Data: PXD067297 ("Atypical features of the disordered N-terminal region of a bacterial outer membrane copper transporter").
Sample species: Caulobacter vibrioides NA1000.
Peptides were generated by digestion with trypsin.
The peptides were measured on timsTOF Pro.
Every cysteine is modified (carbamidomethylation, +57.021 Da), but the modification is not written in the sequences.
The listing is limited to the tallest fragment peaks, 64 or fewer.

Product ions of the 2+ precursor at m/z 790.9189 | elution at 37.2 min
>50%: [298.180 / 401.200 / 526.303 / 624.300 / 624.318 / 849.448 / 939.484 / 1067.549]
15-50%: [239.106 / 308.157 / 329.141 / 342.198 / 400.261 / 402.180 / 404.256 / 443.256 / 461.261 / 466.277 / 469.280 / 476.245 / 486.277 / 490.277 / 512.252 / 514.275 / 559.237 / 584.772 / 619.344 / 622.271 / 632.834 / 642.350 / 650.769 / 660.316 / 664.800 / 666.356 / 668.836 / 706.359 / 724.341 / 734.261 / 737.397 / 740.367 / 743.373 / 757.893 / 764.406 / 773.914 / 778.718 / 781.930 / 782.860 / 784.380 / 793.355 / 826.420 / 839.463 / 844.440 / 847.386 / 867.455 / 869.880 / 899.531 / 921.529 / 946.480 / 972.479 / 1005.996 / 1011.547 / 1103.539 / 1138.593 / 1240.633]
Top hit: LIDTAQTTLYWQK
Assignment confidence: 99%
Also possible: n/a
Elemental formula: C73H113N17O22
Theoretical neutral mass: 1579.8246 Da
Matched intensity: 23%
Backbone bonds with an ion: 6 of 12
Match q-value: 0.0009
Source protein: TonB-dependent outer membrane channel HutA (hutA, A0A0H3CA06)
Taxon: Caulobacter vibrioides
Neutral mass: 1579.823 Da
Specificity: one end was not made by the enzyme
Marked peaks: b3 = 342.20 | int. IDTA = 401.20 | b4 = 443.26 | y4 = 624.32 | b6 = 642.35 | y11-H2O++ = 668.84 | y5 = 737.40 | precursor-H2O++ = 781.93 | b8-H2O = 826.42 | b8 = 844.44 | y7 = 939.48 | y8 = 1067.55 | y9 = 1138.59